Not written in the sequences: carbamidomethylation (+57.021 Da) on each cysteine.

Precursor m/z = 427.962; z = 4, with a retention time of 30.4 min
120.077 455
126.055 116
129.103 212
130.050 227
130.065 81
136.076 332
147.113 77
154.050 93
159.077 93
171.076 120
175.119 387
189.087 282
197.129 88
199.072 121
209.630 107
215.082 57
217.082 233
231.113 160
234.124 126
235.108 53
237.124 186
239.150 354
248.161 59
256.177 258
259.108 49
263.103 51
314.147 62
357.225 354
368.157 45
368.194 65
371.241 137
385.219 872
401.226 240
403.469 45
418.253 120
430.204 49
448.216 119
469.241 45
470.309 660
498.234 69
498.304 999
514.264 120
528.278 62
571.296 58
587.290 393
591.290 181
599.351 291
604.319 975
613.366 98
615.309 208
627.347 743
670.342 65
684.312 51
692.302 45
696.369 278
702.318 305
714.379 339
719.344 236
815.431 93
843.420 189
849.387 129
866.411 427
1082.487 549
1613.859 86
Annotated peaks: {"y1": 175.12, "y3": 418.25, "y3 2+": 209.63, "y5": 604.32, "y6": 719.34, "y7": 866.41, "y8 2+": 498.23, "y9": 1082.49, "b2": 256.18, "b3": 385.22, "b4": 498.30, "b5": 627.35, "b6": 714.38, "b7": 843.42, "y3-NH3": 401.23, "y5-NH3": 587.29, "y6-NH3": 702.32, "y7-NH3": 849.39, "b2-NH3": 239.15, "b2-NH3 2+": 120.08, "b3-NH3": 368.19, "b6-H2O": 696.37, "a3": 357.23, "a4": 470.31, "a5": 599.35, "a7": 815.43, "int ES-CO": 189.09, "int ES-H2O": 199.07, "int ES": 217.08, "int FD-CO": 235.11, "int FD": 263.10, "int GESR": 430.20, "int RELE": 528.28}
Candidate: VRELESEFDGESRR
Match confidence: very strong
Modifications: none | Theoretical neutral mass: 1707.8176 Da | Intensity explained: 76% | Cleavages seen: 10 of 13 | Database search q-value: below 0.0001 | Measured neutral mass: 1707.819 Da | Order not shown by the fragments: V1-R2, G10-E11, S12-R13

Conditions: organism=Schistosoma mansoni. The digest was prepared with trypsin.